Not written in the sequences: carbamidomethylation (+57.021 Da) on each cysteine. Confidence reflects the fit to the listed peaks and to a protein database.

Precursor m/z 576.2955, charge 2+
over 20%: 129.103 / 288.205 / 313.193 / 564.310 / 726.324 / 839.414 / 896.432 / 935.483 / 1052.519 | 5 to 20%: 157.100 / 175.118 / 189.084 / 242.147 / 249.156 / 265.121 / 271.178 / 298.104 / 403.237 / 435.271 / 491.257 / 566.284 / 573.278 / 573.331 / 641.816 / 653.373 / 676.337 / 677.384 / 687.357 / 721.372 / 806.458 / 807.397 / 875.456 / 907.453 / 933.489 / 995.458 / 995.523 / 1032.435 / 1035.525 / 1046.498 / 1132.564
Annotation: a2 at 129.10, b2 at 157.10, y1 at 175.12, y2-NH3 at 271.18, y2 at 288.21, b4 at 313.19, y3 at 403.24, y4 at 566.28, y5 at 726.32, y6 at 839.41, y7 at 896.43, y9 at 1052.52
Putative peptide: VGVGICYDIR (99%)
Elemental formula: C50H82N14O15S | Calculated monoisotopic mass: 1150.5805 Da | Intensity explained: 51% | Cleavages seen: 9 of 9 | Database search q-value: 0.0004

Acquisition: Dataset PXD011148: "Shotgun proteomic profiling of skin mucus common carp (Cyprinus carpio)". The sample derives from Cyprinus carpio. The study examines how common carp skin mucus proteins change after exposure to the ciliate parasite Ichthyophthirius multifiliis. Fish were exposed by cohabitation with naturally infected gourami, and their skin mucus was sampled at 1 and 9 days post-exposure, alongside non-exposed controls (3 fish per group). The sample: material: skin mucus; treatment: non-exposed control; group: non-exposed control. The proteins underwent trypsin digestion. Spectrometer: TripleTOF 5600.